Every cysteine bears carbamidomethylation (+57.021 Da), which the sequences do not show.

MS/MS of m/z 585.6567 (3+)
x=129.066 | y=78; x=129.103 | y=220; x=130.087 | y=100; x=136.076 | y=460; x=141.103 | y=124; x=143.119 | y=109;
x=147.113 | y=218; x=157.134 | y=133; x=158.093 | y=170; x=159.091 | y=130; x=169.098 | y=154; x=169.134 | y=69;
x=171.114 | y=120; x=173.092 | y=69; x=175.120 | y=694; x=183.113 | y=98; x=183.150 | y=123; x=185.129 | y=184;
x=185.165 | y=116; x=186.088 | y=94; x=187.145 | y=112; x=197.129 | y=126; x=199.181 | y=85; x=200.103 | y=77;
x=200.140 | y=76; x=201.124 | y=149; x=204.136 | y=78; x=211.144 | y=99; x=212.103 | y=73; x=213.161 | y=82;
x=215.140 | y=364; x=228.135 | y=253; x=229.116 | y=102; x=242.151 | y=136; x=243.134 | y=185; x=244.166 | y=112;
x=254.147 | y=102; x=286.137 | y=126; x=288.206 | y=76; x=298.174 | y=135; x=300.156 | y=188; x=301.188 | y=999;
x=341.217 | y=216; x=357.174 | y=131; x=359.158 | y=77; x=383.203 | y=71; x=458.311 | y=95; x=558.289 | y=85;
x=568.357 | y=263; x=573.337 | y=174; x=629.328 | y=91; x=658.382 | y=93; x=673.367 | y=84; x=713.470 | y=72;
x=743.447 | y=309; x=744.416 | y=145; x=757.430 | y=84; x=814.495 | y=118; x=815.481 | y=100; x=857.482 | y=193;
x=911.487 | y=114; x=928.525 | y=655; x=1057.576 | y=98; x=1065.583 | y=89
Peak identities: 175.120 y1; 928.525 y9; 341.217 b4; 857.482 y8; 158.093 y1-NH3; 242.151 b3; 1065.583 y10; 673.367 y6; 129.066 b2
Peptide call: GAIVTFTHALAGQLAER
Match confidence: 0.99
Precursor error: +0.4 ppm; Intensity explained: 22%; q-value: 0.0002; Source protein: Oxidoreductase YghA (yghA, A0ABY3ZC41); Position in protein: 207-223; Organism: Streptomyces rimosus; Stretches of unproven order: G1-A2, T5-T7, L10-A11, G12-E16

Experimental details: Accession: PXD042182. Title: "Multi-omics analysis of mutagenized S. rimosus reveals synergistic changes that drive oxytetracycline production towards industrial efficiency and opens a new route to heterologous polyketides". The material is from Streptomyces rimosus subsp. rimosus. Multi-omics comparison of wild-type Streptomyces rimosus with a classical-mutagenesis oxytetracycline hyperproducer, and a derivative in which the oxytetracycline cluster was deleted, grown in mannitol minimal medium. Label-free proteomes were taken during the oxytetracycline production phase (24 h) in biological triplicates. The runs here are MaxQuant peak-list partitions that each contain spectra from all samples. Experimental condition: material: cells. Digestion enzyme: trypsin. Mass spectrometer: Q Exactive HF. These are deconvoluted peaks, so an ion of higher charge, the precursor included, can appear at its 1+ m/z.